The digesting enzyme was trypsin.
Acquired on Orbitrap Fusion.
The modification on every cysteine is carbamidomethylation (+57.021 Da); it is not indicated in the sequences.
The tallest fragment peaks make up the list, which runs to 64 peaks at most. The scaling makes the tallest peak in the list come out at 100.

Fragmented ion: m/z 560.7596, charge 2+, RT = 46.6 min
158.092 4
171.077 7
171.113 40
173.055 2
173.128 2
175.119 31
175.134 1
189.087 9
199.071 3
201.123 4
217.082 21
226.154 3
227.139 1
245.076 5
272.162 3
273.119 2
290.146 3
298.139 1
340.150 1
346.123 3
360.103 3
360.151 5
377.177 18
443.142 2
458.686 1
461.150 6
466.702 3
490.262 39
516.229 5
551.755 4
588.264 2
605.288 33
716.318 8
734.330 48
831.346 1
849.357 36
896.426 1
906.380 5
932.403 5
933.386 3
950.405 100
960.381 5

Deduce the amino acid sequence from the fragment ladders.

The precursor is at m/z 560.7596, its charge is 2+, and its neutral mass is 1119.505 Da.

y-ion series, C-terminus onward, starting at 19.018 (water plus a proton):
y1 175.119: +156.101 = R
y2 290.146: +115.027 = D
y3 377.177: +87.031 = S
y4 490.262: +113.085 = L/I
y5 605.288: +115.026 = D
y6 734.330: +129.042 = E
y7 849.357: +115.027 = D
y8 950.405: +101.048 = T
End of the y ladder to MH+: 170.11 = tentatively A + V, or G + L/I, order unknown

The b ladder begins at 1.007 (a proton) and is read from the N-terminus:
b2 171.113: +170.106 = tentatively A + V, or G + L/I, order unknown
b3 272.162: +101.049 = T
b5 516.229: +244.067 = tentatively D + E, order unknown

Partial sequence: [170.106]TDEDLSDR. I and L are not distinguished.

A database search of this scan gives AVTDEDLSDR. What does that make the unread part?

170.106 = AV (calculated 170.106)
Total: 1119.504 Da calculated, 1119.505 Da from the precursor.

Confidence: 0.99
Peak identities: 158.092: y(1)-17, 171.113: b(2), 173.128: internal VT-28, 175.119: y(1), 189.087: internal TD-28, 199.071: internal TD-18, 201.123: internal VT, 217.082: internal TD, 245.076: internal DE, 272.162: b(3), 273.119: y(2)-17, 290.146: y(2), 346.123: internal TDE, 360.103: internal DED, 360.151: y(3)-17, 377.177: y(3), 461.150: internal TDED, 466.702: y(8)-18^2, 490.262: y(4), 516.229: b(5), 551.755: precursor-18^2, 588.264: y(5)-17, 605.288: y(5), 716.318: y(6)-18, 734.330: y(6), 831.346: y(7)-18, 849.357: y(7), 932.403: y(8)-18, 933.386: y(8)-17, 950.405: y(8)